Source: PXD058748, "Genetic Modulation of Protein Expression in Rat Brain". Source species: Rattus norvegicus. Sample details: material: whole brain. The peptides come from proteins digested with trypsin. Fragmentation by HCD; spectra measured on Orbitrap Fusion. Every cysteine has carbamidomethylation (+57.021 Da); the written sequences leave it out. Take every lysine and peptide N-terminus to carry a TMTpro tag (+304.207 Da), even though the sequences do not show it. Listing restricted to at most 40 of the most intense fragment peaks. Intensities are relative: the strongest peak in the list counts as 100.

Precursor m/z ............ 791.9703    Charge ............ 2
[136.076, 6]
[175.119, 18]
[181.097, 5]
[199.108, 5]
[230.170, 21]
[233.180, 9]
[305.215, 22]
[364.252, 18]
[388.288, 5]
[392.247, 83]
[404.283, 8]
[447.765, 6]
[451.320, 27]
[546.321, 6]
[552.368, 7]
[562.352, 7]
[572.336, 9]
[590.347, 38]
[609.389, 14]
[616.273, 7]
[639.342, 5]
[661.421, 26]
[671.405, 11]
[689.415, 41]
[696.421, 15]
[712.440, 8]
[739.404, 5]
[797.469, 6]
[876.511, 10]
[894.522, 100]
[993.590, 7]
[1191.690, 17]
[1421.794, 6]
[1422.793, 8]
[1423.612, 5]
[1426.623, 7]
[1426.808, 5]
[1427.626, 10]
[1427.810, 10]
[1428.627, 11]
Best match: SPTVPTSGTK
Reliability: 0.99
Could also be: none close
PTMs: only the fixed ones; Elemental formula: C57[13C]14H121N13[15N]4O22; Calculated monoisotopic mass: 1581.9223 Da; Mass error: +2.4 ppm; Backbone bonds with an ion: 8 of 9; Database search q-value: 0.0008; Stretches of unproven order: P2-T3
Peak assignments: 181.097 is internal PT-18, 199.108 is internal PT, 305.215 is cleaved tag, 364.252 is a_1, 392.247 is b_1, 447.765 is y_6^2, 451.320 is y_1, 552.368 is y_2, 562.352 is a_3, 572.336 is b_3-18, 590.347 is b_3, 609.389 is y_3, 661.421 is a_4, 671.405 is b_4-18, 689.415 is b_4, 696.421 is y_4, 797.469 is y_5, 876.511 is y_6-18, 894.522 is y_6, 993.590 is y_7, 1191.690 is y_9